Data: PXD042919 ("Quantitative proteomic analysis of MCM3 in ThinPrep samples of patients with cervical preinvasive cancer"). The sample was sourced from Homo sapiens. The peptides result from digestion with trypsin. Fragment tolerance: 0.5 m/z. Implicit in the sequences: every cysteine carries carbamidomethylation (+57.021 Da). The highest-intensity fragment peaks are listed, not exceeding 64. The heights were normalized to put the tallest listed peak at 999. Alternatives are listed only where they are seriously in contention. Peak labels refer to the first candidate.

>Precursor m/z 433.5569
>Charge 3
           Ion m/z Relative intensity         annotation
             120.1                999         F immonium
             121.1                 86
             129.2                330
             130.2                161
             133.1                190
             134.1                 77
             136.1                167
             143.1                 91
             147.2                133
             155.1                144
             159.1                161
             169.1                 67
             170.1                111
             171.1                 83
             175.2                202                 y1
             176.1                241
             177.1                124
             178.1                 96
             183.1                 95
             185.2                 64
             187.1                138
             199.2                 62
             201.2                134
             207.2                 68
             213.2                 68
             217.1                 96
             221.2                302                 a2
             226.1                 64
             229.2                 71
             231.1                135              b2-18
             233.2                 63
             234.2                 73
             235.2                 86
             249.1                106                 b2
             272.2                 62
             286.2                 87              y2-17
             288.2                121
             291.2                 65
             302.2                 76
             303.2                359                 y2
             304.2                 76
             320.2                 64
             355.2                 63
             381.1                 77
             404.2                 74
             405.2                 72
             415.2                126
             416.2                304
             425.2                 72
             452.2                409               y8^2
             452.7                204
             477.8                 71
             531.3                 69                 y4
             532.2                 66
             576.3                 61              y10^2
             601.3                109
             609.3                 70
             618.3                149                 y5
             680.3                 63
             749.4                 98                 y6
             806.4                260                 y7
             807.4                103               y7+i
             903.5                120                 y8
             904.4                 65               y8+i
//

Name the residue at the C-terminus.
R = arginine.

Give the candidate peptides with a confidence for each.
FTFPGMSLDKR
Match probability: 0.99

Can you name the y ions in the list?
y1, y2, y4, y5, y6, y7, y8 and y10.

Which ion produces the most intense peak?
The ion F immonium gives the peak at m/z 120.1; it corresponds to the immonium ion of phenylalanine.